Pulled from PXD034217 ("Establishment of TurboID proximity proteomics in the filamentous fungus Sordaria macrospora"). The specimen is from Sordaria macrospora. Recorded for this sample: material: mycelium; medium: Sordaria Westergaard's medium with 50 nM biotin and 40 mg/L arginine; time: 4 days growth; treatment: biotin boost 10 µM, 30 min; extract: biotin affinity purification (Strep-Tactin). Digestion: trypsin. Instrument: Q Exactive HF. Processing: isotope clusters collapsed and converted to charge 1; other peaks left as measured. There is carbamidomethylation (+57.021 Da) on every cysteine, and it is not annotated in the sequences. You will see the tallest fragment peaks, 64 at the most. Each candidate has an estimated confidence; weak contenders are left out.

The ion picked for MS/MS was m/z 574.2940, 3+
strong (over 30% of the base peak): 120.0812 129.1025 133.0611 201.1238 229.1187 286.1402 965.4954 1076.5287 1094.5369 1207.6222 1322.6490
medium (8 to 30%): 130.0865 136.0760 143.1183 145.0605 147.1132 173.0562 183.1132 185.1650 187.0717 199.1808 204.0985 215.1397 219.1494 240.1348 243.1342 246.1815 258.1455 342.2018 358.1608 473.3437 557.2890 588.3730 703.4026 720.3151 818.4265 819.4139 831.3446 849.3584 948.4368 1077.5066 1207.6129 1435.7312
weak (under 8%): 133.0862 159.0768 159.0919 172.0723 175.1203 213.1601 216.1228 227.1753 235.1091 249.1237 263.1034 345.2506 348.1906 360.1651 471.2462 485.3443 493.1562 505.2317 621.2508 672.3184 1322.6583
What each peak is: [(147.1132, "y1 +K"), (246.1815, "y2 +V"), (345.2506, "y3 +V"), (473.3437, "y4 +K"), (588.3730, "y5 +D"), (703.4026, "y6 +D"), (818.4265, "y7 +D"), (965.4954, "y8 +F"), (1094.5369, "y9 +E"), (1207.6222, "y10 +I"), (1322.6490, "y11 +D"), (1435.7312, "y12 +I"), (173.0562, "b2 +DG"), (286.1402, "b3 +I"), (129.1025, "y1-H2O"), (130.0865, "y1-NH3"), (1076.5287, "y9-H2O"), (1077.5066, "y9-NH3"), (145.0605, "a2"), (258.1455, "a3"), (199.1808, "II-CO internal"), (201.1238, "ID-CO internal"), (215.1397, "IE-CO internal"), (227.1753, "II internal"), (229.1187, "ID internal"), (235.1091, "FD-CO internal"), (243.1342, "IE internal"), (263.1034, "FD internal"), (342.2018, "IID internal"), (358.1608, "DIE internal"), (471.2462, "IDIE internal"), (493.1562, "FDDD internal"), (505.2317, "DIEF internal"), (120.0812, "imm. F")]
Suggested sequence: DGIIDIEFDDDKVVK
ID confidence: 0.99
Elemental formula: C76H121N17O28
Theoretical neutral mass: 1719.8567 Da
Error: +2.0 ppm
Bond coverage: 13 of 14
Protein: Proteasome subunit beta (SMACR_04055, A0A8S8ZZJ0)
Protein's organism: Sordaria macrospora